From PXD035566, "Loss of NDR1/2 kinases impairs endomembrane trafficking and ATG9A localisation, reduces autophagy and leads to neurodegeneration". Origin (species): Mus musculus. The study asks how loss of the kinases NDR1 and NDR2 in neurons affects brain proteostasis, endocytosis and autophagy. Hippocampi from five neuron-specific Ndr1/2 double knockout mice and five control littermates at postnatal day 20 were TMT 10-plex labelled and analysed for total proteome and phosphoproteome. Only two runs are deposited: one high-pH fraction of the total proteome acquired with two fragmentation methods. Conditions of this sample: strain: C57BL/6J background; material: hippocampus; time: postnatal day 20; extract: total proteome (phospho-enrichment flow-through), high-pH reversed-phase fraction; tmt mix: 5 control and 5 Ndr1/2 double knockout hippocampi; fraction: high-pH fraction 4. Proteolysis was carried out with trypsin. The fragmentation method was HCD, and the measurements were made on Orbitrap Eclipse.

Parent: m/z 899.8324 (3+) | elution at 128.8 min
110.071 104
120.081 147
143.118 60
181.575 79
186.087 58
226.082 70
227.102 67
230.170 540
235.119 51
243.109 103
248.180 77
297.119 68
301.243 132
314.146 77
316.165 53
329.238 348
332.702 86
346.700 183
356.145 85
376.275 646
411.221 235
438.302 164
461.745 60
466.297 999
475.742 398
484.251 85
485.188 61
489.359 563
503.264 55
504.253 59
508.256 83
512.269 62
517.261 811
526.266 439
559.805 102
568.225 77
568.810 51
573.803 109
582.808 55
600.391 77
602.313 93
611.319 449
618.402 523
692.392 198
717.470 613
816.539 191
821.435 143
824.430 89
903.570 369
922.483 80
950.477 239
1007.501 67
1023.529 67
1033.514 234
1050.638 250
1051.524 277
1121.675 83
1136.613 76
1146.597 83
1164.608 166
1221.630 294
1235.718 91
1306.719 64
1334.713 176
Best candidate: (+229.16)-VHPEEETIGLQNAFSVVELK(+229.16) (0.99)
Modifications: a TMT 6/10/11-plex tag on the N-terminus and a TMT 6/10/11-plex tag on K20
Monoisotopic mass: 2696.4791 Da
Error: -1.4 ppm
Matched intensity: 90%
From protein: Kinase non-catalytic C-lobe domain-containing protein 1 (Kndc1, Q0KK55)
Protein's organism: Mus musculus
Observed mass: 2696.475 Da
Assignments:
Imm-H: 110.071
Imm-F: 120.081
int NA: 186.087
int PE: 227.102
intact tag: 230.170
int HP: 235.119
int QN: 243.109
a1: 301.243
int QNA: 314.146
b1: 329.238
b4^2: 346.700
int PEE: 356.145
y1: 376.275
b5^2: 411.221
a2: 438.302
b2: 466.297
b6^2: 475.742
int PEEE: 485.188
y2: 489.359
b7-18^2: 517.261
b7^2: 526.266
b8-18^2: 573.803
b8^2: 582.808
y3-18: 600.391
b9-18^2: 602.313
b9^2: 611.319
y3: 618.402
b4: 692.392
y4: 717.470
y5: 816.539
b5: 821.435
b13^2: 824.430
y6: 903.570
a6: 922.483
b6: 950.477
a7: 1023.529
b7-18: 1033.514
y7: 1050.638
b7: 1051.524
y8: 1121.675
a8: 1136.613
b8-18: 1146.597
b8: 1164.608
b9: 1221.630
y9: 1235.718
a10: 1306.719
b10: 1334.713